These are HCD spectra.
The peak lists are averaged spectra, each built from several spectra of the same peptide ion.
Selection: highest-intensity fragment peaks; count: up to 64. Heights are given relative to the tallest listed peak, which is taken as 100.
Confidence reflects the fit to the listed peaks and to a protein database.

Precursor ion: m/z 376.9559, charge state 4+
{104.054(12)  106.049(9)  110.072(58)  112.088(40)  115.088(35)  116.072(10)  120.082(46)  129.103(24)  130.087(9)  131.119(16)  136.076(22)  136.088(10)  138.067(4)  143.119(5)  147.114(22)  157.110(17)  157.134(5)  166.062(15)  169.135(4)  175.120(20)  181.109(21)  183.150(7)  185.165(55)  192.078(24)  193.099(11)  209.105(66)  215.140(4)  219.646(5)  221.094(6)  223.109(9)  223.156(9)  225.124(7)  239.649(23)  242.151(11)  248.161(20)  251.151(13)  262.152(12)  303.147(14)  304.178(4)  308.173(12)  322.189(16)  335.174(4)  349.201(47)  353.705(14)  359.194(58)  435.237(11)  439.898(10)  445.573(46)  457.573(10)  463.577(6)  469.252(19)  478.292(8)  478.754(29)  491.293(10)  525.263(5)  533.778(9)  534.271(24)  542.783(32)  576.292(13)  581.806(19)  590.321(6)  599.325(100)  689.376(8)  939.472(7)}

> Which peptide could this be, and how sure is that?
  VAHLQSYIDRFR - 99%

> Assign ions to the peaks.
immonium H = 110.072; immonium R-NH3 = 112.088; immonium F = 120.082; immonium Y = 136.076; a2+ = 143.119; y1-H2O+ = 157.110; y1+ = 175.120; int(AH-CO) = 181.109; int(AH) = 209.105; int(HL-CO) = 223.156; y3++ = 239.649; int(LQ) = 242.151; int(HL) = 251.151; y2-H2O+ = 304.178; b3+ = 308.173; y2+ = 322.189; y5++ = 353.705; y6++ = 435.237; y10+++ = 445.573; y11+++ = 469.252; y3+ = 478.292; y7++ = 478.754; y8-H2O++ = 533.778; y8-NH3++ = 534.271; y8++ = 542.783; y4-NH3+ = 576.292; y9-H2O++ = 590.321; y9++ = 599.325; y5-NH3+ = 689.376; y7-NH3+ = 939.472

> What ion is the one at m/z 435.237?
At m/z 435.237 the ion is y6++, which denotes the last 6 residues (YIDRFR), charge 2+.

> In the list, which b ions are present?
b3.

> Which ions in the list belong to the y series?
y1, y2, y3, y5, y6, y7, y8, y9, y10 and y11.

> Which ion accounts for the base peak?
The signal at m/z 599.325 corresponds to y9++, namely the last 9 residues (LQSYIDRFR), charge 2+.